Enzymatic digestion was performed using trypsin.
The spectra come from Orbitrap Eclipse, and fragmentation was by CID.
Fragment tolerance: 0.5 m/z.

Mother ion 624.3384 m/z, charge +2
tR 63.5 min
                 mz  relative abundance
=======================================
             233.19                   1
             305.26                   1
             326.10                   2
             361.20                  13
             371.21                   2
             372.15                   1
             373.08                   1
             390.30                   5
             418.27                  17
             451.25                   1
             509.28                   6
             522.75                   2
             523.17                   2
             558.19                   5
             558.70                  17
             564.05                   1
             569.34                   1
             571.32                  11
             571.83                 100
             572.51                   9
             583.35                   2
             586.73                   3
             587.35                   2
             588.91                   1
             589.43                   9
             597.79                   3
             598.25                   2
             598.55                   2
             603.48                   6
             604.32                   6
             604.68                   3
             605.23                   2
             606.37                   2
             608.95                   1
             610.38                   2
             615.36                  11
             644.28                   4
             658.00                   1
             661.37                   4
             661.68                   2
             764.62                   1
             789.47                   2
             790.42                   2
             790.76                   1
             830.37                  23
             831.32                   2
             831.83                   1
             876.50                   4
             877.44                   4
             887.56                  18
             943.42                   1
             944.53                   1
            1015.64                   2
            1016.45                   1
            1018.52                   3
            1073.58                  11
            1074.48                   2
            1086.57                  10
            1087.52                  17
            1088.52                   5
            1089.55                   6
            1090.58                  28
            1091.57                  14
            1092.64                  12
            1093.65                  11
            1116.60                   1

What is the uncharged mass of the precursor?
Mass (neutral) 1246.662 Da, computed as (m/z − 1.00728) × 2.

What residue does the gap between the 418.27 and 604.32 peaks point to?
The peaks are 186.05 apart, matching tryptophan (W) with residue mass 186.08.

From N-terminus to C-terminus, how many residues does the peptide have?
A total of 8 residues.

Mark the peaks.
361.20 -> y3 | 390.30 -> a1 | 418.27 -> b1 | 604.32 -> b2 | 615.36 -> precursor-H2O++ | 644.28 -> y6 | 661.37 -> b3 | 830.37 -> y7 | 831.32 -> y7 M+1 | 887.56 -> b5 | 944.53 -> b6 | 1073.58 -> b7 | 1074.48 -> b7 M+1

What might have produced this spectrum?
{"[+304.2071]-IWGPEGER": "99%"}

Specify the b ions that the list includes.
b1, b2, b3, b5, b6 and b7.

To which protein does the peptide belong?
Putative exported protease (KY5_7658, A0A291QME0), residues 273 to 280.

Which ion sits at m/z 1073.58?
The m/z 1073.58 peak is b7, meaning the first 7 residues (IWGPEGE), charge 1+.

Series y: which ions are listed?
y3, y6 and y7.